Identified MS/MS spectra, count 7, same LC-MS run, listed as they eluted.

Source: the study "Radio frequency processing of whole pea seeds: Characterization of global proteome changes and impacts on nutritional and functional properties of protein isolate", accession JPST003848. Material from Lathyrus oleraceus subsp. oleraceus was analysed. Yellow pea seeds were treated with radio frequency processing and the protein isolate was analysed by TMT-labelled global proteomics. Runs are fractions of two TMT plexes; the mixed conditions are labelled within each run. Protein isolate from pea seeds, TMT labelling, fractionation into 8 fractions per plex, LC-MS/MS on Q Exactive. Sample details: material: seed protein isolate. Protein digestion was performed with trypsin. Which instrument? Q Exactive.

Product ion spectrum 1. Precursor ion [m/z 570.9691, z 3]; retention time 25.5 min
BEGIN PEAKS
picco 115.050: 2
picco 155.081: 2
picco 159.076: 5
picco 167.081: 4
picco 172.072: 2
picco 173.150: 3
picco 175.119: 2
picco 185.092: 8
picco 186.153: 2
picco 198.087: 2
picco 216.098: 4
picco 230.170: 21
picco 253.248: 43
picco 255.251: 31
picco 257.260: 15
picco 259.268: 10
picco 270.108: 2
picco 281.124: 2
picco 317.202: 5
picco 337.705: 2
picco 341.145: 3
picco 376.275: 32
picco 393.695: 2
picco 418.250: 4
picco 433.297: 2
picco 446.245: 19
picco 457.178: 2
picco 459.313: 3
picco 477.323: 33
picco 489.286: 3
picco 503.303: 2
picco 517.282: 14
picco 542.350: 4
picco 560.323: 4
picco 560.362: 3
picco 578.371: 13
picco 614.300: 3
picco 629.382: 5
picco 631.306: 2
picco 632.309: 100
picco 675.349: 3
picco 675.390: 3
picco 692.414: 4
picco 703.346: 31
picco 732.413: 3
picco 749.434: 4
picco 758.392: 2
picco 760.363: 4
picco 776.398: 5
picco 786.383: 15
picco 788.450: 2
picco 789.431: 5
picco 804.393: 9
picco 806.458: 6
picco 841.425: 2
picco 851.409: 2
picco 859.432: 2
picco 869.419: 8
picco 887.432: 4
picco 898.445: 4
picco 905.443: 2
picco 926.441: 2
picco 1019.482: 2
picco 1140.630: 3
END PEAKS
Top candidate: (tmt)-SEADATTGGNTTK(tmt)
Confidence: 99%
Monoisotopic mass: 1709.8838 Da
Bonds covered: 12 of 12
Fragment ions:
BEGIN PEAKS
picco 115.050: 2 <internal GG>
picco 155.081: 2 <n/a>
picco 159.076: 5 <internal TG>
picco 167.081: 4 <n/a>
picco 172.072: 2 <internal GN>
picco 173.150: 3 <n/a>
picco 175.119: 2 <n/a>
picco 185.092: 8 <n/a>
picco 186.153: 2 <n/a>
picco 198.087: 2 <internal NT-18>
picco 216.098: 4 <internal NT>
picco 230.170: 21 <intact tag>
picco 253.248: 43 <n/a>
picco 255.251: 31 <n/a>
picco 257.260: 15 <n/a>
picco 259.268: 10 <n/a>
picco 270.108: 2 <n/a>
picco 281.124: 2 <n/a>
picco 317.202: 5 <b(1)>
picco 337.705: 2 <y(4)-18(2+)>
picco 341.145: 3 <n/a>
picco 376.275: 32 <y(1)>
picco 393.695: 2 <n/a>
picco 418.250: 4 <a(2)>
picco 433.297: 2 <n/a>
picco 446.245: 19 <b(2)>
picco 457.178: 2 <n/a>
picco 459.313: 3 <y(2)-18>
picco 477.323: 33 <y(2)>
picco 489.286: 3 <a(3)>
picco 503.303: 2 <n/a>
picco 517.282: 14 <b(3)>
picco 542.350: 4 <n/a>
picco 560.323: 4 <n/a>
picco 560.362: 3 <y(3)-18>
picco 578.371: 13 <y(3)>
picco 614.300: 3 <b(4)-18>
picco 629.382: 5 <n/a>
picco 631.306: 2 <n/a>
picco 632.309: 100 <b(4)>
picco 675.349: 3 <a(5)>
picco 675.390: 3 <y(4)-17>
picco 692.414: 4 <y(4)>
picco 703.346: 31 <b(5)>
picco 732.413: 3 <y(5)-17>
picco 749.434: 4 <y(5)>
picco 758.392: 2 <n/a>
picco 760.363: 4 <n/a>
picco 776.398: 5 <a(6)>
picco 786.383: 15 <b(6)-18>
picco 788.450: 2 <y(6)-18>
picco 789.431: 5 <y(6)-17>
picco 804.393: 9 <b(6)>
picco 806.458: 6 <y(6)>
picco 841.425: 2 <n/a>
picco 851.409: 2 <n/a>
picco 859.432: 2 <n/a>
picco 869.419: 8 <n/a>
picco 887.432: 4 <b(7)-18>
picco 898.445: 4 <n/a>
picco 905.443: 2 <b(7)>
picco 926.441: 2 <n/a>
picco 1019.482: 2 <b(9)>
picco 1140.630: 3 <n/a>
END PEAKS

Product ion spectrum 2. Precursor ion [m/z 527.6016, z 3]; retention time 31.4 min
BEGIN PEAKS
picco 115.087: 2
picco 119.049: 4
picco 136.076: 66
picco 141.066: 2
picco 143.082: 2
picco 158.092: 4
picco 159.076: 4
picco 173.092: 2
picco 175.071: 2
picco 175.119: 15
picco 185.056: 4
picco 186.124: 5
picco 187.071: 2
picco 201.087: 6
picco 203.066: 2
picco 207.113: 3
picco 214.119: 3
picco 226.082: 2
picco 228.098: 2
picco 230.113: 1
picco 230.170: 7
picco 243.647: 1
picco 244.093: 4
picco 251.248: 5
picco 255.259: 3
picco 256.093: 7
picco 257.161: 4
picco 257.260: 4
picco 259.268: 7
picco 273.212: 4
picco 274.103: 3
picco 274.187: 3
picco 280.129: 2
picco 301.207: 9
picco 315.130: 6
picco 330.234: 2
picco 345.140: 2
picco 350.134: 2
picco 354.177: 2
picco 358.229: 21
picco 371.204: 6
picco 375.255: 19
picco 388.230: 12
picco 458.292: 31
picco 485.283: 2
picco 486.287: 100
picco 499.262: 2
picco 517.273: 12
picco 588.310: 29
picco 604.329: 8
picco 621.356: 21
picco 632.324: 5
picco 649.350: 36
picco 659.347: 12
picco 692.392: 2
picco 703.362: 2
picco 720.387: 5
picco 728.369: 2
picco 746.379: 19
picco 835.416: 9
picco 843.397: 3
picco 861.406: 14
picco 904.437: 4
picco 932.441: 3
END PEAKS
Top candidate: (tmt)-AGQYADSAAENVR
Confidence: 99%
Monoisotopic mass: 1579.7793 Da
Bonds covered: 12 of 12
Fragment ions:
BEGIN PEAKS
picco 115.087: 2 <internal AA-28>
picco 119.049: 4 <n/a>
picco 136.076: 66 <immonium Y>
picco 141.066: 2 <internal SA-18>
picco 143.082: 2 <internal AA>
picco 158.092: 4 <y(1)-17>
picco 159.076: 4 <internal SA>
picco 173.092: 2 <internal AE-28>
picco 175.071: 2 <internal DS-28>
picco 175.119: 15 <y(1)>
picco 185.056: 4 <internal DS-18>
picco 186.124: 5 <internal NV-28>
picco 187.071: 2 <internal AD>
picco 201.087: 6 <internal AE>
picco 203.066: 2 <internal DS>
picco 207.113: 3 <n/a>
picco 214.119: 3 <internal NV>
picco 226.082: 2 <internal EN-18>
picco 228.098: 2 <n/a>
picco 230.113: 1 <internal SAA>
picco 230.170: 7 <intact tag>
picco 243.647: 1 <n/a>
picco 244.093: 4 <internal EN>
picco 251.248: 5 <n/a>
picco 255.259: 3 <n/a>
picco 256.093: 7 <internal ADS-18>
picco 257.161: 4 <y(2)-17>
picco 257.260: 4 <n/a>
picco 259.268: 7 <n/a>
picco 273.212: 4 <a(1)>
picco 274.103: 3 <internal ADS>
picco 274.187: 3 <y(2)>
picco 280.129: 2 <n/a>
picco 301.207: 9 <b(1)>
picco 315.130: 6 <internal AEN>
picco 330.234: 2 <a(2)>
picco 345.140: 2 <internal ADSA>
picco 350.134: 2 <internal YAD>
picco 354.177: 2 <n/a>
picco 358.229: 21 <b(2)>
picco 371.204: 6 <y(3)-17>
picco 375.255: 19 <n/a>
picco 388.230: 12 <y(3)>
picco 458.292: 31 <a(3)>
picco 485.283: 2 <n/a>
picco 486.287: 100 <b(3)>
picco 499.262: 2 <y(4)-18>
picco 517.273: 12 <y(4)>
picco 588.310: 29 <y(5)>
picco 604.329: 8 <n/a>
picco 621.356: 21 <a(4)>
picco 632.324: 5 <b(4)-17>
picco 649.350: 36 <b(4)>
picco 659.347: 12 <y(6)>
picco 692.392: 2 <a(5)>
picco 703.362: 2 <b(5)-17>
picco 720.387: 5 <b(5)>
picco 728.369: 2 <y(7)-18>
picco 746.379: 19 <y(7)>
picco 835.416: 9 <b(6)>
picco 843.397: 3 <y(8)-18>
picco 861.406: 14 <y(8)>
picco 904.437: 4 <b(7)-18>
picco 932.441: 3 <y(9)>
END PEAKS

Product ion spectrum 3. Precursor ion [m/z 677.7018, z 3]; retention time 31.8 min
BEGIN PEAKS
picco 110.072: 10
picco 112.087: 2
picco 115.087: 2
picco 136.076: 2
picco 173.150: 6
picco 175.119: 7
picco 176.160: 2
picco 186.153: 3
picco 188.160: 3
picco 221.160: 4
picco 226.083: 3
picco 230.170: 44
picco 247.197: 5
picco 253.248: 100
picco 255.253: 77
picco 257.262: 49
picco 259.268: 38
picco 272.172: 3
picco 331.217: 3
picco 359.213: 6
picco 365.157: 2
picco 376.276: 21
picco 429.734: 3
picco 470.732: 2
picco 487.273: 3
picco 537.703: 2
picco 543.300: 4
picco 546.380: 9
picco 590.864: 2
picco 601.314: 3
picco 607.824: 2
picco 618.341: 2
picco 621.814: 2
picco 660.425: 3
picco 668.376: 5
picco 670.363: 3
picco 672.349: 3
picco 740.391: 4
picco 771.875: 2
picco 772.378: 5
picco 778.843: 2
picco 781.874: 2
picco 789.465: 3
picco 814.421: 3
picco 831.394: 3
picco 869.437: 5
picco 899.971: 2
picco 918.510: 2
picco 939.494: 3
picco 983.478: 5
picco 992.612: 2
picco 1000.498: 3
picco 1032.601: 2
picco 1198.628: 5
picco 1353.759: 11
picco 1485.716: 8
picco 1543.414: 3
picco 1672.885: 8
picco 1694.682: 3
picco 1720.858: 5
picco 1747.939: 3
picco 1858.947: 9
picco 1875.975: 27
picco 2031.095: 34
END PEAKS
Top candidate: (tmt)-EQGGRENLEENGIK(tmt)
Confidence: 90%
Monoisotopic mass: 2030.0798 Da
Bonds covered: 10 of 13
Fragment ions:
BEGIN PEAKS
picco 110.072: 10 <n/a>
picco 112.087: 2 <immonium R-17>
picco 115.087: 2 <n/a>
picco 136.076: 2 <n/a>
picco 173.150: 6 <n/a>
picco 175.119: 7 <n/a>
picco 176.160: 2 <n/a>
picco 186.153: 3 <n/a>
picco 188.160: 3 <n/a>
picco 221.160: 4 <n/a>
picco 226.083: 3 <n/a>
picco 230.170: 44 <intact tag>
picco 247.197: 5 <n/a>
picco 253.248: 100 <n/a>
picco 255.253: 77 <n/a>
picco 257.262: 49 <n/a>
picco 259.268: 38 <n/a>
picco 272.172: 3 <n/a>
picco 331.217: 3 <a(1)>
picco 359.213: 6 <b(1)>
picco 365.157: 2 <n/a>
picco 376.276: 21 <y(1)>
picco 429.734: 3 <n/a>
picco 470.732: 2 <n/a>
picco 487.273: 3 <b(2)>
picco 537.703: 2 <n/a>
picco 543.300: 4 <n/a>
picco 546.380: 9 <y(3)>
picco 590.864: 2 <n/a>
picco 601.314: 3 <b(4)>
picco 607.824: 2 <n/a>
picco 618.341: 2 <n/a>
picco 621.814: 2 <b(9)(2+)>
picco 660.425: 3 <y(4)>
picco 668.376: 5 <n/a>
picco 670.363: 3 <n/a>
picco 672.349: 3 <n/a>
picco 740.391: 4 <b(5)-17>
picco 771.875: 2 <b(12)(2+)>
picco 772.378: 5 <n/a>
picco 778.843: 2 <n/a>
picco 781.874: 2 <n/a>
picco 789.465: 3 <y(5)>
picco 814.421: 3 <n/a>
picco 831.394: 3 <n/a>
picco 869.437: 5 <b(6)-17>
picco 899.971: 2 <n/a>
picco 918.510: 2 <y(6)>
picco 939.494: 3 <n/a>
picco 983.478: 5 <b(7)-17>
picco 992.612: 2 <n/a>
picco 1000.498: 3 <b(7)>
picco 1032.601: 2 <n/a>
picco 1198.628: 5 <n/a>
picco 1353.759: 11 <n/a>
picco 1485.716: 8 <b(11)>
picco 1543.414: 3 <n/a>
picco 1672.885: 8 <y(13)>
picco 1694.682: 3 <n/a>
picco 1720.858: 5 <n/a>
picco 1747.939: 3 <n/a>
picco 1858.947: 9 <n/a>
picco 1875.975: 27 <n/a>
picco 2031.095: 34 <precursor>
END PEAKS

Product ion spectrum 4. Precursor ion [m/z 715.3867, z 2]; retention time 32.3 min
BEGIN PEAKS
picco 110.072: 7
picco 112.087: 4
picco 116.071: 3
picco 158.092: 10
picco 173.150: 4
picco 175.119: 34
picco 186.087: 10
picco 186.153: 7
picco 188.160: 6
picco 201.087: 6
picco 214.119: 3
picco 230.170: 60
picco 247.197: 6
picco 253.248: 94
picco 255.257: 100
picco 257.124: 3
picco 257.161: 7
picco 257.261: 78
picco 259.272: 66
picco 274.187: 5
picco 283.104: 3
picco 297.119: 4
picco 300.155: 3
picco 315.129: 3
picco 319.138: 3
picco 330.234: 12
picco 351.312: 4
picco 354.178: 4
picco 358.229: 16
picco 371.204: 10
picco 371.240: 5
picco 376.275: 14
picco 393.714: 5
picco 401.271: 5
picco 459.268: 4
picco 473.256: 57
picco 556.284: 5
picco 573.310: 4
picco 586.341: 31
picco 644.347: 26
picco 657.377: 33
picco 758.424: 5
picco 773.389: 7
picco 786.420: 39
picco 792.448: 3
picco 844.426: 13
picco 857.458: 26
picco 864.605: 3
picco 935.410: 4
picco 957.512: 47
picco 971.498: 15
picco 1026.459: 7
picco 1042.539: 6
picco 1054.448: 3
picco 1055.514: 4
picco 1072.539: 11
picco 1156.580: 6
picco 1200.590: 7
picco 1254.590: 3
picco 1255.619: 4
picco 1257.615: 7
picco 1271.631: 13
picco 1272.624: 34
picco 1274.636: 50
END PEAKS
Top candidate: (tmt)-QDLAEANANVR
Confidence: 99%
Monoisotopic mass: 1428.7524 Da
Bonds covered: 10 of 10
Fragment ions:
BEGIN PEAKS
picco 110.072: 7 <n/a>
picco 112.087: 4 <immonium R-17>
picco 116.071: 3 <n/a>
picco 158.092: 10 <y(1)-17>
picco 173.150: 4 <n/a>
picco 175.119: 34 <y(1)>
picco 186.087: 10 <n/a>
picco 186.153: 7 <n/a>
picco 188.160: 6 <n/a>
picco 201.087: 6 <n/a>
picco 214.119: 3 <n/a>
picco 230.170: 60 <intact tag>
picco 247.197: 6 <n/a>
picco 253.248: 94 <n/a>
picco 255.257: 100 <n/a>
picco 257.124: 3 <internal ANA>
picco 257.161: 7 <y(2)-17>
picco 257.261: 78 <n/a>
picco 259.272: 66 <n/a>
picco 274.187: 5 <y(2)>
picco 283.104: 3 <n/a>
picco 297.119: 4 <internal EAN-18>
picco 300.155: 3 <internal DLA>
picco 315.129: 3 <internal EAN>
picco 319.138: 3 <n/a>
picco 330.234: 12 <a(1)>
picco 351.312: 4 <n/a>
picco 354.178: 4 <n/a>
picco 358.229: 16 <b(1)>
picco 371.204: 10 <y(3)-17>
picco 371.240: 5 <n/a>
picco 376.275: 14 <n/a>
picco 393.714: 5 <n/a>
picco 401.271: 5 <n/a>
picco 459.268: 4 <y(4)>
picco 473.256: 57 <b(2)>
picco 556.284: 5 <y(5)-17>
picco 573.310: 4 <y(5)>
picco 586.341: 31 <b(3)>
picco 644.347: 26 <y(6)>
picco 657.377: 33 <b(4)>
picco 758.424: 5 <a(5)>
picco 773.389: 7 <y(7)>
picco 786.420: 39 <b(5)>
picco 792.448: 3 <n/a>
picco 844.426: 13 <y(8)>
picco 857.458: 26 <b(6)>
picco 864.605: 3 <n/a>
picco 935.410: 4 <n/a>
picco 957.512: 47 <y(9)>
picco 971.498: 15 <b(7)>
picco 1026.459: 7 <n/a>
picco 1042.539: 6 <b(8)>
picco 1054.448: 3 <n/a>
picco 1055.514: 4 <y(10)-17>
picco 1072.539: 11 <y(10)>
picco 1156.580: 6 <b(9)>
picco 1200.590: 7 <n/a>
picco 1254.590: 3 <n/a>
picco 1255.619: 4 <n/a>
picco 1257.615: 7 <n/a>
picco 1271.631: 13 <n/a>
picco 1272.624: 34 <n/a>
picco 1274.636: 50 <n/a>
END PEAKS

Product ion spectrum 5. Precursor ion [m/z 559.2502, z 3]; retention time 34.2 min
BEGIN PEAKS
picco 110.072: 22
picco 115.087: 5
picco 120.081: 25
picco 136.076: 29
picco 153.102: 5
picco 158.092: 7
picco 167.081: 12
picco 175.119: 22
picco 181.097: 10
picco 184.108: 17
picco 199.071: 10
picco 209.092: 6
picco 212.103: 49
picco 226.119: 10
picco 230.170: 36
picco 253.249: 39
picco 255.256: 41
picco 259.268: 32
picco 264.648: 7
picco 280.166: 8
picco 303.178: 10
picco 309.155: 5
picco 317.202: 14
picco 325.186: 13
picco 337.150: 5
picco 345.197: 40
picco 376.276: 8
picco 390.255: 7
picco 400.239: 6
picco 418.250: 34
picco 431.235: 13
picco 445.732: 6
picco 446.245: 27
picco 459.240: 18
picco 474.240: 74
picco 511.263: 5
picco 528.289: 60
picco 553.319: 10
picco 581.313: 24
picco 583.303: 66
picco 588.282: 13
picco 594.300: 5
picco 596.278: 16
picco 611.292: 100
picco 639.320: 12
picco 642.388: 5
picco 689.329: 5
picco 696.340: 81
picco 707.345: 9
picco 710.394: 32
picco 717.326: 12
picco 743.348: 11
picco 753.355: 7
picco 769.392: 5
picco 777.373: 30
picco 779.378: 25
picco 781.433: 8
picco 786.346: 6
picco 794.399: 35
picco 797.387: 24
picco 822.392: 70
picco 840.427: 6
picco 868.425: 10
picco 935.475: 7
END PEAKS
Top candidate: (tmt)-NDEESEFGSGYGR
Confidence: 90%
Monoisotopic mass: 1674.7324 Da
Bonds covered: 6 of 12
Fragment ions:
BEGIN PEAKS
picco 110.072: 22 <n/a>
picco 115.087: 5 <n/a>
picco 120.081: 25 <immonium F>
picco 136.076: 29 <immonium Y>
picco 153.102: 5 <n/a>
picco 158.092: 7 <y(1)-17>
picco 167.081: 12 <n/a>
picco 175.119: 22 <y(1)>
picco 181.097: 10 <n/a>
picco 184.108: 17 <n/a>
picco 199.071: 10 <n/a>
picco 209.092: 6 <n/a>
picco 212.103: 49 <n/a>
picco 226.119: 10 <n/a>
picco 230.170: 36 <intact tag>
picco 253.249: 39 <n/a>
picco 255.256: 41 <n/a>
picco 259.268: 32 <n/a>
picco 264.648: 7 <n/a>
picco 280.166: 8 <n/a>
picco 303.178: 10 <n/a>
picco 309.155: 5 <n/a>
picco 317.202: 14 <n/a>
picco 325.186: 13 <n/a>
picco 337.150: 5 <n/a>
picco 345.197: 40 <n/a>
picco 376.276: 8 <n/a>
picco 390.255: 7 <n/a>
picco 400.239: 6 <n/a>
picco 418.250: 34 <n/a>
picco 431.235: 13 <n/a>
picco 445.732: 6 <n/a>
picco 446.245: 27 <n/a>
picco 459.240: 18 <b(2)>
picco 474.240: 74 <n/a>
picco 511.263: 5 <n/a>
picco 528.289: 60 <n/a>
picco 553.319: 10 <n/a>
picco 581.313: 24 <n/a>
picco 583.303: 66 <n/a>
picco 588.282: 13 <b(3)>
picco 594.300: 5 <n/a>
picco 596.278: 16 <y(6)>
picco 611.292: 100 <n/a>
picco 639.320: 12 <n/a>
picco 642.388: 5 <n/a>
picco 689.329: 5 <a(4)>
picco 696.340: 81 <n/a>
picco 707.345: 9 <n/a>
picco 710.394: 32 <n/a>
picco 717.326: 12 <b(4)>
picco 743.348: 11 <y(7)>
picco 753.355: 7 <n/a>
picco 769.392: 5 <n/a>
picco 777.373: 30 <n/a>
picco 779.378: 25 <n/a>
picco 781.433: 8 <n/a>
picco 786.346: 6 <b(5)-18>
picco 794.399: 35 <n/a>
picco 797.387: 24 <n/a>
picco 822.392: 70 <n/a>
picco 840.427: 6 <n/a>
picco 868.425: 10 <n/a>
picco 935.475: 7 <n/a>
END PEAKS

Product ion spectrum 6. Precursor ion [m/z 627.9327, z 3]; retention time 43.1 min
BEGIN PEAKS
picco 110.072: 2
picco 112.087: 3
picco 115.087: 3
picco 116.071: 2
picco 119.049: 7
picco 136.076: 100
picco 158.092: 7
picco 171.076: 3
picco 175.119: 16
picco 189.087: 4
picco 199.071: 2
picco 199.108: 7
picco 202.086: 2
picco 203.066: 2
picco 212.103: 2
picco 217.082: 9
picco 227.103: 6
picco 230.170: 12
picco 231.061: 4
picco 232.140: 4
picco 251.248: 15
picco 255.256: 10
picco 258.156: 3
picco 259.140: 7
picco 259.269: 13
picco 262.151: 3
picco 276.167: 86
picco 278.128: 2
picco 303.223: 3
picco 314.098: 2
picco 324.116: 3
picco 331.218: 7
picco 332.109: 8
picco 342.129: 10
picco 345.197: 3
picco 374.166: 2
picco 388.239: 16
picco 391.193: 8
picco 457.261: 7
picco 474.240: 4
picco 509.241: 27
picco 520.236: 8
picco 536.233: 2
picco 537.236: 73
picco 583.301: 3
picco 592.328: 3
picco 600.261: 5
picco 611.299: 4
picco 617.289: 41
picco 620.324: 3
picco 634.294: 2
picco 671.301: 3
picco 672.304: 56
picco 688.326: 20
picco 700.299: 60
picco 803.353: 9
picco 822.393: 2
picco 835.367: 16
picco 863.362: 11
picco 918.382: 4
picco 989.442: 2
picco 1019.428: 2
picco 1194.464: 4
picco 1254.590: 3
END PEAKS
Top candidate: [+229.1629]-TGC[+45.9877]YYTDDAPEDTR
Confidence: 90%
Fragment ions:
BEGIN PEAKS
picco 110.072: 2 <n/a>
picco 112.087: 3 <immonium R-17>
picco 115.087: 3 <n/a>
picco 116.071: 2 <n/a>
picco 119.049: 7 <n/a>
picco 136.076: 100 <immonium Y>
picco 158.092: 7 <y(1)-17>
picco 171.076: 3 <n/a>
picco 175.119: 16 <y(1)>
picco 189.087: 4 <internal TD-28>
picco 199.071: 2 <internal TD-18>
picco 199.108: 7 <internal PE-28>
picco 202.086: 2 <n/a>
picco 203.066: 2 <internal DD-28>
picco 212.103: 2 <n/a>
picco 217.082: 9 <internal TD>
picco 227.103: 6 <internal PE>
picco 230.170: 12 <intact tag>
picco 231.061: 4 <internal DD>
picco 232.140: 4 <n/a>
picco 251.248: 15 <n/a>
picco 255.256: 10 <n/a>
picco 258.156: 3 <y(2)-18>
picco 259.140: 7 <y(2)-17>
picco 259.269: 13 <n/a>
picco 262.151: 3 <n/a>
picco 276.167: 86 <y(2)>
picco 278.128: 2 <n/a>
picco 303.223: 3 <a(1)>
picco 314.098: 2 <internal TDD-18>
picco 324.116: 3 <internal PED-18>
picco 331.218: 7 <b(1)>
picco 332.109: 8 <internal TDD>
picco 342.129: 10 <internal PED>
picco 345.197: 3 <n/a>
picco 374.166: 2 <y(3)-17>
picco 388.239: 16 <b(2)>
picco 391.193: 8 <y(3)>
picco 457.261: 7 <n/a>
picco 474.240: 4 <n/a>
picco 509.241: 27 <a(3)>
picco 520.236: 8 <y(4)>
picco 536.233: 2 <n/a>
picco 537.236: 73 <b(3)>
picco 583.301: 3 <n/a>
picco 592.328: 3 <n/a>
picco 600.261: 5 <y(5)-17>
picco 611.299: 4 <n/a>
picco 617.289: 41 <y(5)>
picco 620.324: 3 <n/a>
picco 634.294: 2 <n/a>
picco 671.301: 3 <y(6)-17>
picco 672.304: 56 <a(4)>
picco 688.326: 20 <y(6)>
picco 700.299: 60 <b(4)>
picco 803.353: 9 <y(7)>
picco 822.393: 2 <n/a>
picco 835.367: 16 <a(5)>
picco 863.362: 11 <b(5)>
picco 918.382: 4 <y(8)>
picco 989.442: 2 <n/a>
picco 1019.428: 2 <y(9)>
picco 1194.464: 4 <b(8)>
picco 1254.590: 3 <n/a>
END PEAKS

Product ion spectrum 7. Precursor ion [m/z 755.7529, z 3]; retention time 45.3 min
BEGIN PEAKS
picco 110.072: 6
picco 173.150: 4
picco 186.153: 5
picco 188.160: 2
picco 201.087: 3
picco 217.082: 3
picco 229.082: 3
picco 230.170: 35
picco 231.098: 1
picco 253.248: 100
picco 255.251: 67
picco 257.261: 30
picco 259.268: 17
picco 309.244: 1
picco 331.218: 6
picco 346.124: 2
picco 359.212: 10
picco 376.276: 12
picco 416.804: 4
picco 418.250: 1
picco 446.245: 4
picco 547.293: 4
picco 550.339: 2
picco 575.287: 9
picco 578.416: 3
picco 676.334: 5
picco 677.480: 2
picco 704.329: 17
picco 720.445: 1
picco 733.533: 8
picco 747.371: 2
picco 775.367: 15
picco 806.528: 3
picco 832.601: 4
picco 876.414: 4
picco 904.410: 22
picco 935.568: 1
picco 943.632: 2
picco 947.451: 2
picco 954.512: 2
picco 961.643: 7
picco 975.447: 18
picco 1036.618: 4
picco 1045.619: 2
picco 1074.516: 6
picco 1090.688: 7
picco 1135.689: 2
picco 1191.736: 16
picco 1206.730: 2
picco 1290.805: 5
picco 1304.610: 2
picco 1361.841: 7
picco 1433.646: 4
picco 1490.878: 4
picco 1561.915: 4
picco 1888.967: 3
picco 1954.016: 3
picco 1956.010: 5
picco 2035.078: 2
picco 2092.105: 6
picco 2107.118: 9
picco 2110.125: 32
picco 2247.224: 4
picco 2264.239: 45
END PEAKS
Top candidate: (tmt)-ESEEAEAVTEEVK(tmt)K(tmt)
Confidence: 99%
Monoisotopic mass: 2264.2356 Da
Bonds covered: 13 of 13
Fragment ions:
BEGIN PEAKS
picco 110.072: 6 <n/a>
picco 173.150: 4 <n/a>
picco 186.153: 5 <n/a>
picco 188.160: 2 <n/a>
picco 201.087: 3 <n/a>
picco 217.082: 3 <n/a>
picco 229.082: 3 <n/a>
picco 230.170: 35 <intact tag>
picco 231.098: 1 <n/a>
picco 253.248: 100 <n/a>
picco 255.251: 67 <n/a>
picco 257.261: 30 <n/a>
picco 259.268: 17 <n/a>
picco 309.244: 1 <n/a>
picco 331.218: 6 <a(1)>
picco 346.124: 2 <internal SEE>
picco 359.212: 10 <b(1)>
picco 376.276: 12 <y(1)>
picco 416.804: 4 <y(3)(2+)>
picco 418.250: 1 <a(2)>
picco 446.245: 4 <b(2)>
picco 547.293: 4 <a(3)>
picco 550.339: 2 <n/a>
picco 575.287: 9 <b(3)>
picco 578.416: 3 <n/a>
picco 676.334: 5 <a(4)>
picco 677.480: 2 <n/a>
picco 704.329: 17 <b(4)>
picco 720.445: 1 <n/a>
picco 733.533: 8 <y(2)>
picco 747.371: 2 <a(5)>
picco 775.367: 15 <b(5)>
picco 806.528: 3 <n/a>
picco 832.601: 4 <y(3)>
picco 876.414: 4 <a(6)>
picco 904.410: 22 <b(6)>
picco 935.568: 1 <n/a>
picco 943.632: 2 <y(4)-18>
picco 947.451: 2 <a(7)>
picco 954.512: 2 <n/a>
picco 961.643: 7 <y(4)>
picco 975.447: 18 <b(7)>
picco 1036.618: 4 <n/a>
picco 1045.619: 2 <n/a>
picco 1074.516: 6 <b(8)>
picco 1090.688: 7 <y(5)>
picco 1135.689: 2 <n/a>
picco 1191.736: 16 <y(6)>
picco 1206.730: 2 <n/a>
picco 1290.805: 5 <y(7)>
picco 1304.610: 2 <b(10)>
picco 1361.841: 7 <y(8)>
picco 1433.646: 4 <b(11)>
picco 1490.878: 4 <y(9)>
picco 1561.915: 4 <y(10)>
picco 1888.967: 3 <n/a>
picco 1954.016: 3 <n/a>
picco 1956.010: 5 <n/a>
picco 2035.078: 2 <n/a>
picco 2092.105: 6 <n/a>
picco 2107.118: 9 <n/a>
picco 2110.125: 32 <n/a>
picco 2247.224: 4 <n/a>
picco 2264.239: 45 <n/a>
END PEAKS